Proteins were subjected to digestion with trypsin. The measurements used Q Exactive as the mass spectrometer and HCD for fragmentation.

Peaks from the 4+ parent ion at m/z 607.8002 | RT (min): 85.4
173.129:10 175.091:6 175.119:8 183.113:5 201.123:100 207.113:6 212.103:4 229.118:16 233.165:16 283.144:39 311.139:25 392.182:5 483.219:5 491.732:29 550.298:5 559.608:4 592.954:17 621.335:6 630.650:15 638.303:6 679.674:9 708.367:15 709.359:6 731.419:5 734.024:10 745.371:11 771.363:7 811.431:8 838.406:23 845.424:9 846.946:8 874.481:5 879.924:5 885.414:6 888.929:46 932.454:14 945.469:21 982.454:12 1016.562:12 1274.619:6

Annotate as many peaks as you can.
{"175.119": "y1 +R", "550.298": "y4 +FVE", "621.335": "y5 +A", "708.367": "y6 +S", "845.424": "y7 +H", "932.454": "y8 +S", "1274.619": "y11 +DQV", "745.371": "y13 2+ +SK", "838.406": "y15 2+ +GE", "888.929": "y16 2+ +T", "592.954": "y16 3+", "945.469": "y17 2+ +I", "630.650": "y17 3+", "679.674": "y18 3+ +F", "734.024": "y19 3+ +Y", "229.118": "b2 +DI", "392.182": "b3 +Y", "879.924": "y16-H2O 2+", "201.123": "a2", "283.144": "internal YF-CO", "311.139": "internal YF"}

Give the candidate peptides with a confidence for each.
{"DIYFITGESKDQVSHSAFVER": "firm, 99%"}

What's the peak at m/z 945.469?
Ion: y17 2+. m/z: 945.469. Corresponds to the last 17 residues (ITGESKDQVSHSAFVER), charge 2+.